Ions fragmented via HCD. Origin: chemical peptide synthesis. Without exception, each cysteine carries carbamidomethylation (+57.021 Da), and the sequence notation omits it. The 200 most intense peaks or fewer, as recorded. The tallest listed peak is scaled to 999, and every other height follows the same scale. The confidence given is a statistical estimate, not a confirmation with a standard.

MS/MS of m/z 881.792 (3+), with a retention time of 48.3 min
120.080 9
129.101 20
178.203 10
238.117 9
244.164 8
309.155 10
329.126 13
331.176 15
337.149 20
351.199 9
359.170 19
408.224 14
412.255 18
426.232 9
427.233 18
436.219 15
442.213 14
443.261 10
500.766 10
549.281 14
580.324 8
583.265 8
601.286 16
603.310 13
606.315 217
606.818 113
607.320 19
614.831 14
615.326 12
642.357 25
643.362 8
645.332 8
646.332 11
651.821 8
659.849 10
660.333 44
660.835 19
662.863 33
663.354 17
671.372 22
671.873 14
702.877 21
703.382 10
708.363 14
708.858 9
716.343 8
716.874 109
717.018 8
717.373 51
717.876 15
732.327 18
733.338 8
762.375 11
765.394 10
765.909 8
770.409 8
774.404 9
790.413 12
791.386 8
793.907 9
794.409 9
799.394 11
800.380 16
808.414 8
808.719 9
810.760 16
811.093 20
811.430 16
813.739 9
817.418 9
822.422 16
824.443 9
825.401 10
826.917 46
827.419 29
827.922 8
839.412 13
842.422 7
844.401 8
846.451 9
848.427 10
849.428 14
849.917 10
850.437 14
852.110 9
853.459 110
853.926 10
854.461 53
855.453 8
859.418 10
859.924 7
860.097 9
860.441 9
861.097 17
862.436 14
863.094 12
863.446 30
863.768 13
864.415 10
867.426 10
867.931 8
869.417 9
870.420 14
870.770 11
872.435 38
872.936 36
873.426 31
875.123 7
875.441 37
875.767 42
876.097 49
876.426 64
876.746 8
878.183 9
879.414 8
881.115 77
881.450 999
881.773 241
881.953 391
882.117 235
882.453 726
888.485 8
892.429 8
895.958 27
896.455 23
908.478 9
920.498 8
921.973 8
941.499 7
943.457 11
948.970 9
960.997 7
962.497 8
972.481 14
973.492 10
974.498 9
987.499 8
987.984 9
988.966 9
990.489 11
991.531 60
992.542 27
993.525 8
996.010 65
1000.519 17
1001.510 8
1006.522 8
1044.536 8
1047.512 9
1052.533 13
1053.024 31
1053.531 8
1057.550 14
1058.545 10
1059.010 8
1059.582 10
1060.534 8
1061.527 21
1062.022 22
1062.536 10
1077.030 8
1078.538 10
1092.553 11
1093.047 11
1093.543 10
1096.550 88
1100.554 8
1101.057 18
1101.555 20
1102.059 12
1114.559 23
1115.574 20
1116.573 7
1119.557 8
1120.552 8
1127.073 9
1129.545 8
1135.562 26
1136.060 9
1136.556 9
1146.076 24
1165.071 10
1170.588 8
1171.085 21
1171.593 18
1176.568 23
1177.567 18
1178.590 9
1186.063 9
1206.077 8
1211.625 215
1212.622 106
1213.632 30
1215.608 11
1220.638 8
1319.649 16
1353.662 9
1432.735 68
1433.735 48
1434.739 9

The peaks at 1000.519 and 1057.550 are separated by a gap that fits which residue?
Observed difference: 57.031. Matching residue: glycine (G). Residue mass: 57.021.

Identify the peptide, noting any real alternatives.
SKINPPPWAPACLPGGFPACLPAPK (0.99)

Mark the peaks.
120.080 -> imm(F); 129.101 -> y1-H2O+; 244.164 -> y2+; 309.155 -> NPP internal; 329.126 -> PAC internal; 359.170 -> PGGF internal; 412.255 -> y4+; 426.232 -> b4-NH3+; 427.233 -> y8++; 442.213 -> PACL internal; 443.261 -> b4+; 500.766 -> y9++; 549.281 -> y11-NH3++; 580.324 -> b11++; 606.315 -> y12++; 606.818 -> y12++ 13C; 607.320 -> y12++ 13C2; 646.332 -> PPPWAP internal; 651.821 -> b12-NH3++; 660.333 -> b12++; 660.835 -> b12++ 13C; 662.863 -> y13++; 708.363 -> b13-NH3++; 708.858 -> b13-NH3++ 13C; 716.874 -> b13++; 717.373 -> b13++ 13C; 717.876 -> b13++ 13C2; 765.394 -> b14++; 793.907 -> b15++; 794.409 -> b15++ 13C; 822.422 -> b16++; 826.917 -> y16++; 827.419 -> y16++ 13C; 827.922 -> y16++ 13C2; 853.459 -> y8+; 853.926 -> y17-NH3++; 854.461 -> y8+ 13C; 862.436 -> y17++; 895.958 -> b17++; 896.455 -> b17++ 13C; 920.498 -> b8+; 991.531 -> b9+; 992.542 -> b9+ 13C; 1000.519 -> y9+; 1052.533 -> y20++; 1057.550 -> y10+; 1058.545 -> y10+ 13C; 1092.553 -> y21-NH3++; 1093.047 -> y21-NH3++ 13C; 1093.543 -> y21-NH3++ 13C2; 1101.057 -> y21++; 1101.555 -> y21++ 13C; 1102.059 -> y21++ 13C2; 1114.559 -> y11+; 1165.071 -> b22++; 1211.625 -> y12+; 1212.622 -> y12+ 13C; 1213.632 -> y12+ 13C2; 1319.649 -> b12+; 1432.735 -> b13+; 1433.735 -> b13+ 13C; 1434.739 -> b13+ 13C2

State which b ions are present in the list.
b4, b8, b9, b11, b12, b13, b14, b15, b16, b17 and b22.